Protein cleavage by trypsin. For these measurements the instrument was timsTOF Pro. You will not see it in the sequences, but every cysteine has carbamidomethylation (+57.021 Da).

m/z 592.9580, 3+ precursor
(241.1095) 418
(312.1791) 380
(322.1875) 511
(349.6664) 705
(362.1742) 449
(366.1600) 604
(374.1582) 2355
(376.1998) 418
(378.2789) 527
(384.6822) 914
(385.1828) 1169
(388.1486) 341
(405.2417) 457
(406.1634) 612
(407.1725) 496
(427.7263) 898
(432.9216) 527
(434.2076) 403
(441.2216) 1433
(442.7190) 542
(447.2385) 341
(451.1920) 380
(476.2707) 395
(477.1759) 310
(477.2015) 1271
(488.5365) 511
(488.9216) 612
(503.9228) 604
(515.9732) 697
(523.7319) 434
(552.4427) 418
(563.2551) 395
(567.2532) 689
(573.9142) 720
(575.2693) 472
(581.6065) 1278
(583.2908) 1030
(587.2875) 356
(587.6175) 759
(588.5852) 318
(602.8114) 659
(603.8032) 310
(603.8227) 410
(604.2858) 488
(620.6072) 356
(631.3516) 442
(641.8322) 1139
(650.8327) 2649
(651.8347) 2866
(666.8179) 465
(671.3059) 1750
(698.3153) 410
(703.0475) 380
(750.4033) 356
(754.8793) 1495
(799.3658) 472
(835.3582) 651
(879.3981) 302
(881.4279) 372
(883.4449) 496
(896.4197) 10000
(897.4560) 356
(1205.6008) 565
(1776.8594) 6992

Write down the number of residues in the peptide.
The peptide has 16 residues.

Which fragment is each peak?
y5: 583.2908
y6 +D: 698.3153
y6 2+: 349.6664
y7 +T: 799.3658
y8 +P: 896.4197
y12 2+: 650.8327
y14 2+ +HA: 754.8793
b3 +MHH: 406.1634
b4 +A: 477.2015
b6 +PP: 671.3059
b7 2+ +P: 384.6822
b8 2+ +I: 441.2216
y8-NH3: 879.3981
y12-H2O 2+: 641.8322
b3-H2O: 388.1486
a2: 241.1095
precursor: 1776.8594
internal PTDH: 451.1920

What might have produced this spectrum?
MHHAPPPIPTDHAAER - 99%

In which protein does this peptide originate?
Copper resistance protein B (CCNA_01016, A0A0H3C699), residues 72 to 87.

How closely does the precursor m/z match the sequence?
The computed m/z is 592.9581; the error is therefore -0.2 ppm.